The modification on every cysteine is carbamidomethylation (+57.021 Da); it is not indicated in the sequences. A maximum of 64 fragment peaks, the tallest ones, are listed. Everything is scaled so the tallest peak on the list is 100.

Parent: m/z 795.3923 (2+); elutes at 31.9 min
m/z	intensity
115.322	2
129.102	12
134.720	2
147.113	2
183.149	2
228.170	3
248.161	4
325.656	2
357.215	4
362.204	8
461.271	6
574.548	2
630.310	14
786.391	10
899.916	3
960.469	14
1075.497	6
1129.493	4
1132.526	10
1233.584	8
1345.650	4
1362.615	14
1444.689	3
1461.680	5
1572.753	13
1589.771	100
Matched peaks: [(147.113, "y1 +K"), (248.161, "y2 +T"), (362.204, "y3 +N"), (461.271, "y4 +V"), (960.469, "y9"), (1075.497, "y10 +N(deam)"), (1132.526, "y11 +G"), (1233.584, "y12 +T"), (1362.615, "y13 +E"), (1461.680, "y14 +V"), (228.170, "b2 +KV"), (357.215, "b3 +E"), (630.310, "b6 +TGN(deam)"), (786.391, "b8 +GV"), (1129.493, "b11 +NND"), (129.102, "y1-H2O"), (1589.771, "precursor")]
Shortlist:
1. KVETGN(deam)GVNNDVNTK (99%)
PTMs: deamidation on N6; Theoretical neutral mass: 1588.7693 Da; Mass error: +0.5 ppm; Backbone bonds with an ion: 11 of 14; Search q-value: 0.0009; Observed mass: 1588.770 Da; Residues the ladder does not order: G7-V8, N9-D11

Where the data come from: The origin of the sample is Salmonella enterica subsp. enterica serovar Typhimurium str. 14028S. The sample was digested using trypsin. Instrument of acquisition: Q Exactive.